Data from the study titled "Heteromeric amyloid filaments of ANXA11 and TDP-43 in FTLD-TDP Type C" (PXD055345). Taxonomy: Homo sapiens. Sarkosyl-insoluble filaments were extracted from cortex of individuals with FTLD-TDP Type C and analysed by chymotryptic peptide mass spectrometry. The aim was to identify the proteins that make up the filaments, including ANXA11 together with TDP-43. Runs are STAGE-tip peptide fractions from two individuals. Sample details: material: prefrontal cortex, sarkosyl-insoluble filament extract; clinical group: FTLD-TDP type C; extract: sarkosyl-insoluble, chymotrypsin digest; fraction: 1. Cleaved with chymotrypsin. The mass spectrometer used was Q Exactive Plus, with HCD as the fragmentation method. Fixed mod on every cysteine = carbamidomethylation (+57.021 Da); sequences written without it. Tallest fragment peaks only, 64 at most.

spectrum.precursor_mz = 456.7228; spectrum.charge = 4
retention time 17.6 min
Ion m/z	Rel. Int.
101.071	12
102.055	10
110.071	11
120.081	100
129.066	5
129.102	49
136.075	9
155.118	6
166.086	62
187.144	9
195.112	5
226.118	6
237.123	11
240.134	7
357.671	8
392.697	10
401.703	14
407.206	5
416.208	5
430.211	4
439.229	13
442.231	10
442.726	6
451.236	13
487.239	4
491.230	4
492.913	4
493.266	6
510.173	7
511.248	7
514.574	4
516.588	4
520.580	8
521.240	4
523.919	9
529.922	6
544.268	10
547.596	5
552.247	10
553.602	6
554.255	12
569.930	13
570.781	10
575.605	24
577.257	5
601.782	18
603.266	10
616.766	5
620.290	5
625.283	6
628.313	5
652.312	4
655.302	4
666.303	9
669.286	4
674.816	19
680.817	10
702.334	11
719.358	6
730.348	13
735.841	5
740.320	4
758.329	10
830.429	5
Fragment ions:
mz,ion
101.071,Q immonium
102.055,E immonium
120.081,F immonium
129.066,int. AG
166.086,y1
237.123,y2
407.206,b7-17^2
416.208,b3
442.231,b8-18^2
442.726,b8-17^2
451.236,b8^2
487.239,b4
529.922,b14^3
544.268,b10^2
553.602,b15^3
575.605,y15^3
601.782,b11^2
666.303,b12^2
702.334,b6
730.348,b13^2
830.429,b7
Candidate peptides:
1) VCRATNKAGEDEKQAF 99%
Modifications: only the fixed ones; Chemical formula: C75H122N24O27S; Share of listed intensity explained: 49%; Protein's organism: Homo sapiens; Neutral mass: 1822.862 Da; Residues the ladder does not order: C2-R3, T5-N6, G9-E10